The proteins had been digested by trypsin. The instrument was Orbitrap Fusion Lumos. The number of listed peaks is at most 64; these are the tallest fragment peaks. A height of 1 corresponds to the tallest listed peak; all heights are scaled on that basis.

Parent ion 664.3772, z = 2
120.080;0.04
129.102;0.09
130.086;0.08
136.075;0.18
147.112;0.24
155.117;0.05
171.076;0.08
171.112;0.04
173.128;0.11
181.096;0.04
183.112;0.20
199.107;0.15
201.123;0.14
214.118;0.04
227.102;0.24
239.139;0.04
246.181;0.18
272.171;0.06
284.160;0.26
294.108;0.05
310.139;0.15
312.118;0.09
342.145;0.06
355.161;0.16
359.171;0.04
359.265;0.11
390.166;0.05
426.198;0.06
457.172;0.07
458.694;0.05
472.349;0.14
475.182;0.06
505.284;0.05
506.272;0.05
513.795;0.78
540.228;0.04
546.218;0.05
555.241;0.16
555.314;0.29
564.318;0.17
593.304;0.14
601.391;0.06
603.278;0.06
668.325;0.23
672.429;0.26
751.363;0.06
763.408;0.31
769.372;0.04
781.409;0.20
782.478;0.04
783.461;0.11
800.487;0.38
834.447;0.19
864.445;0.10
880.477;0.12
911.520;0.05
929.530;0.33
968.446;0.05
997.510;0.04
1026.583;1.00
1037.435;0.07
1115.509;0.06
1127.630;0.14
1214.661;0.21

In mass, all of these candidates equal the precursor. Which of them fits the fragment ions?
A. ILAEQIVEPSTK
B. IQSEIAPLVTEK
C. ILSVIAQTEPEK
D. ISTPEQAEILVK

Choice D (ISTPEQAEILVK). b and y ion matches: 3 for A, 2 for B, 2 for C and 14 for D.

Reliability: 99%
Interpreted peaks: 1026.583 -> y9, 513.795 -> y9++, 800.487 -> y7, 929.530 -> y8, 555.314 -> y10-H2O++, 284.160 -> b3-H2O, 672.429 -> y6, 227.102 -> PE internal, 147.112 -> y1, 668.325 -> PEQAEI internal, 1214.661 -> y11, 183.112 -> b2-H2O, 246.181 -> y2, 564.318 -> y10++, 355.161 -> PEQ internal, 555.241 -> PEQAE internal, 199.107 -> TP internal, 1127.630 -> y10, 201.123 -> b2, 472.349 -> y4, 173.128 -> a2, 359.265 -> y3, 783.461 -> y7-NH3, 129.102 -> y1-H2O, 130.086 -> y1-NH3, 601.391 -> y5, 426.198 -> PEQA internal, 911.520 -> y8-H2O, 505.284 -> y9-NH3++, 181.096 -> TP-H2O internal, 171.112 -> TP-CO internal, 782.478 -> y7-H2O